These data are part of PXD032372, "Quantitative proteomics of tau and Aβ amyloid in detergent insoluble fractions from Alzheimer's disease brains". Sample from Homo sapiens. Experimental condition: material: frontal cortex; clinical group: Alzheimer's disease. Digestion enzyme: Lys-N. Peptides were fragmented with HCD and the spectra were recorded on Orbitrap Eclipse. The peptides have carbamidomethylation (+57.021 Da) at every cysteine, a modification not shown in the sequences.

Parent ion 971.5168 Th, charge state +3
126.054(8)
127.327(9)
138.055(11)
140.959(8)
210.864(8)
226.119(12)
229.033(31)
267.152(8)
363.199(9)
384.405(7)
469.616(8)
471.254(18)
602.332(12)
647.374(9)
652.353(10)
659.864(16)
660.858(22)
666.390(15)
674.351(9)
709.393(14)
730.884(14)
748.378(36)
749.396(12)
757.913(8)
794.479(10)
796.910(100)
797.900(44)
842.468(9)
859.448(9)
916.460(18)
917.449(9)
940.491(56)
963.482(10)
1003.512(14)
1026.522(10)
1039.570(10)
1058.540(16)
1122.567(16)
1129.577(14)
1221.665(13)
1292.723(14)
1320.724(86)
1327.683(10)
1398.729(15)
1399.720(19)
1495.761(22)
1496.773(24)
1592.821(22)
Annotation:
y4+: 471.254
y8+: 859.448
y9+ +G: 916.460
y11+ +AA: 1058.540
y12+ +A: 1129.577
y15+ +PAT: 1398.729
y16+ +P: 1495.761
y16++: 748.378
y17+ +P: 1592.821
y17++: 796.910
b6+: 666.390
b7+ +K: 794.479
b11+: 1221.665
b12+ +V: 1320.724
b12++: 660.858
b13++ +P: 709.393
b14++ +P: 757.913
b11-H2O++: 602.332
b12-NH3++: 652.353
b14-NH3++: 749.396
a12+: 1292.723
internal-PQ: 226.119
internal-PPPA: 363.199
y16+ 13C: 1496.773
Candidate sequences:
#1 KPQLAQKPSQDVPPPATAAAGGPPHPQLN: very likely
Theoretical neutral mass: 2911.5304 Da
Backbone bonds with an ion: 11 of 28
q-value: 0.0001
Protein: Synapsin-1 (SYN1, P17600)
Taxon: Homo sapiens